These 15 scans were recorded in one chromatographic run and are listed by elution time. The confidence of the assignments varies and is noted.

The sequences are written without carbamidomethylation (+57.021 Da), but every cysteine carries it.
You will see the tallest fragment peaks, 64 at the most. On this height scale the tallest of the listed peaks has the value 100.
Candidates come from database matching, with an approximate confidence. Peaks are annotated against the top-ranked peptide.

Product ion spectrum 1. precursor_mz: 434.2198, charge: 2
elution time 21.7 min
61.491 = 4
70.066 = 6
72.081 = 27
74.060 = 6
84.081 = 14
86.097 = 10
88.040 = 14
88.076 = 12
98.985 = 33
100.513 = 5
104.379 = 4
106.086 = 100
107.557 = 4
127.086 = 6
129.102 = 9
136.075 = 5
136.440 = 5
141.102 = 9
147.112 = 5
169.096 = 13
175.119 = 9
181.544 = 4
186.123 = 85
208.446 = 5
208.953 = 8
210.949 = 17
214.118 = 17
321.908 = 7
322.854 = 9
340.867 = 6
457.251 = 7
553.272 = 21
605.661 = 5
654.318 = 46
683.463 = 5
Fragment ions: 175.119 y1 +R | 553.272 y5 | 654.318 y6 +T | 214.118 b2 +NV | 186.123 a2 | 72.081 Imm-V | 74.060 Imm-T | 136.075 Imm-Y
Interpretation: NVTGGYTR
ID confidence: 0.55

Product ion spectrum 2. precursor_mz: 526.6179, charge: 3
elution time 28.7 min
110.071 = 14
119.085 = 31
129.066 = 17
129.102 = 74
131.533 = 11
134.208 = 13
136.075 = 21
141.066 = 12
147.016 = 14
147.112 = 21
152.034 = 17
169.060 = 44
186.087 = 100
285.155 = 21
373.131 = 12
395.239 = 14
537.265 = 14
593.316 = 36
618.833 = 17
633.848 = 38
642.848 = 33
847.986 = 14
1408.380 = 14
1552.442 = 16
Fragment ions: no ion series assigned
Interpretation: no reliable match

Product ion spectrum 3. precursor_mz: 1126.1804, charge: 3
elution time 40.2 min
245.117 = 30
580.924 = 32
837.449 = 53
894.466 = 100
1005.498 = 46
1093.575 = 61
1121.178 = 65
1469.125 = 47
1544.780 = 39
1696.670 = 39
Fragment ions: 837.449 y7 | 894.466 y8 +G | 1093.575 y10 +AQ | 1005.498 y9-NH3
Interpretation: KSPQGGPVSEDENANGETDQDQAQGPLQTNHK
ID confidence: 0.60

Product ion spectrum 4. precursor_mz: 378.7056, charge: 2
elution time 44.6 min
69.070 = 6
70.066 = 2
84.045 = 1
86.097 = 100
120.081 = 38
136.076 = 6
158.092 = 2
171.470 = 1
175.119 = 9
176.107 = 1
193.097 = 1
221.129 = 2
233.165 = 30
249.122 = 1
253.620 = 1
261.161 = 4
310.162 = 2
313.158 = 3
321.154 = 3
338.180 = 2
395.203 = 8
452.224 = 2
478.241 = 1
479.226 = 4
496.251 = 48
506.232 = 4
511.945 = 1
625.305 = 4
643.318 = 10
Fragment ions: no ion series assigned
Interpretation: unknown

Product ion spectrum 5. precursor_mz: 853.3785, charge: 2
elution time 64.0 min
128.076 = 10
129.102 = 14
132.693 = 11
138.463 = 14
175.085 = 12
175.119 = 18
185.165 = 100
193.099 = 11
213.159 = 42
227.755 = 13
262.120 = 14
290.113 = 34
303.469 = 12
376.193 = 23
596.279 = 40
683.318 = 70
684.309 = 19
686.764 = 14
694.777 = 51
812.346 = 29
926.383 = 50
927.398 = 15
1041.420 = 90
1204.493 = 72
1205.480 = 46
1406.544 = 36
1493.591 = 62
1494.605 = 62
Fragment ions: no ion series assigned
Interpretation: no confident match

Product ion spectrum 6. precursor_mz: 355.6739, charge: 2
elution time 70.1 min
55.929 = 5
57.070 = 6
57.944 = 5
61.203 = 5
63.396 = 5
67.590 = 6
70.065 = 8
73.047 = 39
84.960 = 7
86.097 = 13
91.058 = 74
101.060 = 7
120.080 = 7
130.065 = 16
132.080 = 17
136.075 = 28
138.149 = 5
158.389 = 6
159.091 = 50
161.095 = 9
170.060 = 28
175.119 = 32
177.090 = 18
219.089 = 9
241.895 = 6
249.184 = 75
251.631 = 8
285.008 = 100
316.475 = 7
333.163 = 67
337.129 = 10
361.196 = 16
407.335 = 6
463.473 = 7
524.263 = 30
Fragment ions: no ion series assigned
Interpretation: unidentified

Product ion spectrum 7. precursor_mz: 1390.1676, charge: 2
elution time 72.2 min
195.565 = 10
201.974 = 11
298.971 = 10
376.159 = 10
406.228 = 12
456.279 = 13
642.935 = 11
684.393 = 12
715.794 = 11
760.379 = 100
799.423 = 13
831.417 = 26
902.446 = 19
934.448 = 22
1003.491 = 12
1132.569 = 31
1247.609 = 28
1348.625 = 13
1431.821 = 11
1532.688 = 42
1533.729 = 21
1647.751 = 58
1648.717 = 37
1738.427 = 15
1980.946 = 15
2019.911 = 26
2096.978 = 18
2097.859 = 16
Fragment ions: no ion series assigned
Interpretation: not identified

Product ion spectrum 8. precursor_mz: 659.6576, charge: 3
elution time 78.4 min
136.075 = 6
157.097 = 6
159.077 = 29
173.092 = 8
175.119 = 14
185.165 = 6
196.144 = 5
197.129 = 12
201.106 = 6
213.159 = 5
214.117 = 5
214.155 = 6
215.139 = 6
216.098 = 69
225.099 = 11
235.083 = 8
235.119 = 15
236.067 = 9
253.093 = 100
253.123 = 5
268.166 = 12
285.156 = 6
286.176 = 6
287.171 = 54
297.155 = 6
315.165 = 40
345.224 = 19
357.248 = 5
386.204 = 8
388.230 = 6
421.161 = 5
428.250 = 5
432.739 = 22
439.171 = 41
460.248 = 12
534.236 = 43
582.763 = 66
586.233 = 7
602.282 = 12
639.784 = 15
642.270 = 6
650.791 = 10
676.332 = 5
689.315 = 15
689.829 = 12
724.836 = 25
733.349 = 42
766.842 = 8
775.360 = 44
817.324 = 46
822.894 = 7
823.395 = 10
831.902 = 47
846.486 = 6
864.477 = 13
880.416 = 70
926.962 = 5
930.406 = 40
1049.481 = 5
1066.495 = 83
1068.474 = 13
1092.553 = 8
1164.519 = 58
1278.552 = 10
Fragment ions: no ion series assigned
Interpretation: no peptide assigned

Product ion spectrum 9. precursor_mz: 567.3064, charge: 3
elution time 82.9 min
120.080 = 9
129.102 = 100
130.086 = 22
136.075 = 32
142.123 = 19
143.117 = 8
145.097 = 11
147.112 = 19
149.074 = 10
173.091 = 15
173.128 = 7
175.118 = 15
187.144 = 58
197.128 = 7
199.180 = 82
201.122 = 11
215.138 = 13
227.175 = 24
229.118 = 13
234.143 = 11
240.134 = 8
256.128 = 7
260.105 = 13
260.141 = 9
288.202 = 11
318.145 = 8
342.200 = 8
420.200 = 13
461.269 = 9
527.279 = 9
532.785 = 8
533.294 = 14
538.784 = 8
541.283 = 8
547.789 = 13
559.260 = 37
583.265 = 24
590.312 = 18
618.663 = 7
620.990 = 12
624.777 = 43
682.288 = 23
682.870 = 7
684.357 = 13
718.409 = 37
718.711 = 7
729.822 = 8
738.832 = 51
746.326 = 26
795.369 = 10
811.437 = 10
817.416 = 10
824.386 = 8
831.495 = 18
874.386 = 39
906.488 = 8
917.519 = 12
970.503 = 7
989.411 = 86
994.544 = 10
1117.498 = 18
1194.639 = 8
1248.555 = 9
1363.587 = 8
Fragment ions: no ion series assigned
Interpretation: unidentified
A peptide near this m/z would explain some peaks: IILDMKDQYYNMR, 3+, precursor 568.28. Ions: 175.118 y1 | 227.175 b2 | 420.200 y3 | 583.265 y4 | 746.326 y5 | 874.386 y6 | 989.411 y7 | 1248.555 y9

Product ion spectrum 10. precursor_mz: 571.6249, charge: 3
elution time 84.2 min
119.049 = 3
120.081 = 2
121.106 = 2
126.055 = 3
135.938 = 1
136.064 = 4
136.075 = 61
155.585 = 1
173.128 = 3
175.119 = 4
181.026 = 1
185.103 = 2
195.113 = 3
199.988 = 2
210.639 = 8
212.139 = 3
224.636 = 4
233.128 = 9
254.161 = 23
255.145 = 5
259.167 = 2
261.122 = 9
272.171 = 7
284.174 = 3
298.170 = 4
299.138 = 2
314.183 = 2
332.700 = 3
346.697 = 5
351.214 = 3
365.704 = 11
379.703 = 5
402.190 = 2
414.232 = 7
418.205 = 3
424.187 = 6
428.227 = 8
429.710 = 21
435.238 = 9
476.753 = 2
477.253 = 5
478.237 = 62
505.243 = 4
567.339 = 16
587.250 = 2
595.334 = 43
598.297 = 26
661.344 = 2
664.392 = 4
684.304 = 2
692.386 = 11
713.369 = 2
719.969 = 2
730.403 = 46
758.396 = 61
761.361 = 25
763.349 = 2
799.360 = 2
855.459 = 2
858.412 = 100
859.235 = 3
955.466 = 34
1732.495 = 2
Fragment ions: no ion series assigned
Interpretation: unidentified

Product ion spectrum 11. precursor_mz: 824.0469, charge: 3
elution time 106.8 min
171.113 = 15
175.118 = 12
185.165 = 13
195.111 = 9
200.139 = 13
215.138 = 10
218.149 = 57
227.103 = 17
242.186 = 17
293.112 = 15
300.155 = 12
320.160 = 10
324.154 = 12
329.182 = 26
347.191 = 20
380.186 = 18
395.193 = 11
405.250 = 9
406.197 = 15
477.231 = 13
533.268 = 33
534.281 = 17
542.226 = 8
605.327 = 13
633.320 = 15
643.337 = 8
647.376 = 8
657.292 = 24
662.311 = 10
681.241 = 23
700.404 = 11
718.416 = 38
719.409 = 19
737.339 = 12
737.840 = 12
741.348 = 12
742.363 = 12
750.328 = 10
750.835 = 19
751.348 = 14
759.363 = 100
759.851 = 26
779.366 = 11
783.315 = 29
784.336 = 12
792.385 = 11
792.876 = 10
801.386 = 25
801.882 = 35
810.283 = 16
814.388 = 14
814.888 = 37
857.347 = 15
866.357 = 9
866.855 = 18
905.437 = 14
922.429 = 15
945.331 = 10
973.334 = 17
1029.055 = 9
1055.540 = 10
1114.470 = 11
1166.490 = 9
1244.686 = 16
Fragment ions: no ion series assigned
Interpretation: no confident match

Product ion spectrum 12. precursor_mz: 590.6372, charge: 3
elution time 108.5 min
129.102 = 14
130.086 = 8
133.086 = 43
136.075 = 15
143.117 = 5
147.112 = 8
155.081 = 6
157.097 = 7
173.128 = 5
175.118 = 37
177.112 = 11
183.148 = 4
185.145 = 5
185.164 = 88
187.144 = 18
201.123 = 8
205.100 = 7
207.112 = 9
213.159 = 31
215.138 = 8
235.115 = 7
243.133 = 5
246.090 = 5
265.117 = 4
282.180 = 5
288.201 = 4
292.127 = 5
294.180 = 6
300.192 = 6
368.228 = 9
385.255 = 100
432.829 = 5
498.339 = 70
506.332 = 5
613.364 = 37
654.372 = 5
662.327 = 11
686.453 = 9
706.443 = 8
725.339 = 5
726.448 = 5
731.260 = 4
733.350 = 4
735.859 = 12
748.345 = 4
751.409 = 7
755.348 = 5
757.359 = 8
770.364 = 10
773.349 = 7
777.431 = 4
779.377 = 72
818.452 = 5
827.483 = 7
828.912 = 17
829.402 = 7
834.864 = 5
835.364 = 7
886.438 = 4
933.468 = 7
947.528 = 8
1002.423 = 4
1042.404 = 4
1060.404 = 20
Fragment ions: no ion series assigned
Interpretation: no confident match

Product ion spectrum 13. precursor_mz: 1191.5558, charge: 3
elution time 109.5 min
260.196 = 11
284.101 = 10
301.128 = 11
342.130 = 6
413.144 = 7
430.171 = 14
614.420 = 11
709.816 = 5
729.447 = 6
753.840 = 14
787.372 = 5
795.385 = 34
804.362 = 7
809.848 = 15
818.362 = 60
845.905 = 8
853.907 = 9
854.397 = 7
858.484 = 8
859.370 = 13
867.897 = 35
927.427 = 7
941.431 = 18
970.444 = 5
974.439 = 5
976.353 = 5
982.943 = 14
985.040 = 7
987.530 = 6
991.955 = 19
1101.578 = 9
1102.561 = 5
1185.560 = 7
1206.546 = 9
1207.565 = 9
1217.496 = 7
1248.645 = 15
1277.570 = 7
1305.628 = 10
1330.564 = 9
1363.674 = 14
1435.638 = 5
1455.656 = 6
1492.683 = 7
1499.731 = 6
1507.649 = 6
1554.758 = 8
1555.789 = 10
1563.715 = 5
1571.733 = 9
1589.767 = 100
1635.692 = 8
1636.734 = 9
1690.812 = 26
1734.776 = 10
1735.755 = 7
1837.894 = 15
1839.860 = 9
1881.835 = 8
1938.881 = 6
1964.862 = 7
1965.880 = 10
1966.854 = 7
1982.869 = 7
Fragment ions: no ion series assigned
Interpretation: not identified

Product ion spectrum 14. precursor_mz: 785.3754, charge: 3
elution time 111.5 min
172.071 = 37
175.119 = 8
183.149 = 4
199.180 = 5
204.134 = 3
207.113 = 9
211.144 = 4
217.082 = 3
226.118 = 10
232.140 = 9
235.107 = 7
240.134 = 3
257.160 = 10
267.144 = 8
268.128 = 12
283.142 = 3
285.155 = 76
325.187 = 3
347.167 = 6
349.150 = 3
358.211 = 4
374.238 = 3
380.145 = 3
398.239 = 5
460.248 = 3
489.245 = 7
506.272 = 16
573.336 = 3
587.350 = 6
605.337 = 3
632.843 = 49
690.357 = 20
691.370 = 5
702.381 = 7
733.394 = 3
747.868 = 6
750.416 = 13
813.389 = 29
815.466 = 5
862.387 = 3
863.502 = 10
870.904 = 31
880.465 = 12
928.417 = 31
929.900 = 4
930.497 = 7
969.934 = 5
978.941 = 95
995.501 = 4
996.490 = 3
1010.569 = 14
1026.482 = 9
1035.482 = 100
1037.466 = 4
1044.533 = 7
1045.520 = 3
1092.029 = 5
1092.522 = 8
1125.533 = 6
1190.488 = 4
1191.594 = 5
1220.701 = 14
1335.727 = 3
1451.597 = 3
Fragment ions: 175.119 y1 +R | 506.272 y4 +PYA | 605.337 y5 +V | 733.394 y6 +Q | 880.465 y7 +F | 995.501 y8 +D | 632.843 y10++ +LR | 690.357 y11++ +D | 747.868 y12++ +D | 813.389 y13++ +M | 870.904 y14++ +D | 928.417 y15++ +D | 978.941 y16++ +T | 1035.482 y17++ +L | 1092.029 y18++ +L | 172.071 b2 +NG | 285.155 b3 +L | 398.239 b4 +L | 489.245 y4-NH3 | 862.387 y14-NH3++ | 969.934 y16-H2O++ | 1026.482 y17-H2O++ | 267.144 b3-H2O | 268.128 b3-NH3 | 257.160 a3 | 217.082 internal TD | 325.187 internal QVP | 1092.522 y18++ isotope
Interpretation: NGLLTDDMDDLRDFQVPYAR
ID confidence: 0.90
Probably mixed in: AYNPLFIYGGVGLGK, 2+, precursor 784.93. Ions: 204.134 y2 | 235.107 b2 | 349.150 b3 | 374.238 y4 | 587.350 y7 | 750.416 y8 | 863.502 y9 | 1010.569 y10 | 1220.701 y12

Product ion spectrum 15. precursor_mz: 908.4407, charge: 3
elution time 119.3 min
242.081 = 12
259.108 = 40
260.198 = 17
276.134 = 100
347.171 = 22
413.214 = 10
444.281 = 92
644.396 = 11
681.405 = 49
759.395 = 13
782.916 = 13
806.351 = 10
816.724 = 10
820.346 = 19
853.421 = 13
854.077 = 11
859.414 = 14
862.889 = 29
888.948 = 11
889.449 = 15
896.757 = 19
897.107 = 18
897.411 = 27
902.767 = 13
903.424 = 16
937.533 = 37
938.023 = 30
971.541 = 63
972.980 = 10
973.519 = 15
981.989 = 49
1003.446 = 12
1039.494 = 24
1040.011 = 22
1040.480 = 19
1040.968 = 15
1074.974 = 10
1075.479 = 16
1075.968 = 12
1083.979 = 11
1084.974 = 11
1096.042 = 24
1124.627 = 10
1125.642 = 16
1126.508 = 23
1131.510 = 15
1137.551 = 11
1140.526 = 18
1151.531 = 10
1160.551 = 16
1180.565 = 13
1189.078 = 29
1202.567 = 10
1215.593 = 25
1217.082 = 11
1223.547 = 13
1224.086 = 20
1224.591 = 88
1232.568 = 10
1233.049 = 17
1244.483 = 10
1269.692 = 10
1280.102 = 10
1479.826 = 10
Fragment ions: no ion series assigned
Interpretation: no reliable match

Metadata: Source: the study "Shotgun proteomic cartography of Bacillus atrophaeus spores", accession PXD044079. Species of origin: Bacillus atrophaeus ATCC 9372. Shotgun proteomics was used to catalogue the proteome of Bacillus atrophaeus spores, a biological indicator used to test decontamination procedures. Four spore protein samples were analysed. Sample details: strain: ATCC 9372; material: spores; extract: SDS-PAGE single band, trypsin digest. Enzyme used for proteolysis: trypsin. Mass spectrometer used: Q Exactive HF.